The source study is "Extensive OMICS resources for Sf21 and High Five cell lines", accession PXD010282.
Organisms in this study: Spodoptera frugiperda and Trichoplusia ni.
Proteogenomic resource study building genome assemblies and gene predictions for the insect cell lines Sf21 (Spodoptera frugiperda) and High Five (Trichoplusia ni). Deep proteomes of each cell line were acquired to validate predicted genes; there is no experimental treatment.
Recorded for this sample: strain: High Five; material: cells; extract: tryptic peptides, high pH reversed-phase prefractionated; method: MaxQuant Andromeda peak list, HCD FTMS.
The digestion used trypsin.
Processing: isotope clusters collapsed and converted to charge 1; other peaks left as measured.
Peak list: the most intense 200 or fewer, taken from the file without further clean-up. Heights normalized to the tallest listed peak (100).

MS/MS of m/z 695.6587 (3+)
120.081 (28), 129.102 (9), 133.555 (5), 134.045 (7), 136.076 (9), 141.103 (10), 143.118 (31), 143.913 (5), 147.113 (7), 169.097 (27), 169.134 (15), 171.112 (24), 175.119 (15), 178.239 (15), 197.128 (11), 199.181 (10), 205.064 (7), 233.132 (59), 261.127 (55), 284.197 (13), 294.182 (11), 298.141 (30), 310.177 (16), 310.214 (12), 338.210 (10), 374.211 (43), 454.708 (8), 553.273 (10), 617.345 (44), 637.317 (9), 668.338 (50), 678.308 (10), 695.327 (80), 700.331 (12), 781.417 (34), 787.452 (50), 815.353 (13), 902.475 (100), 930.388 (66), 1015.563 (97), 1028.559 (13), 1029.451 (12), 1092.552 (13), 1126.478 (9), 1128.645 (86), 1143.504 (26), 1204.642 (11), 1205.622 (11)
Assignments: 120.081 imm F, 129.102 y(1)-H2O, 136.076 imm Y, 143.118 a(2), 147.113 y(1), 171.112 b(2), 284.197 b(3), 310.177 y(2), 553.273 y(4), 668.338 b(7)-H2O, 700.331 y(5), 815.353 y(6), 930.388 y(7), 1029.451 y(8), 1126.478 y(9)-NH3, 1143.504 y(9)
Sequences that fit: {"GLLAAMENAANVDDFNEYK": 0.99}
PTMs: none | Mass error: +1.1 ppm | Organism: Trichoplusia ni | Observed mass: 2083.954 Da | Order not shown by the fragments: G1-L2, A4-A10, N16-E17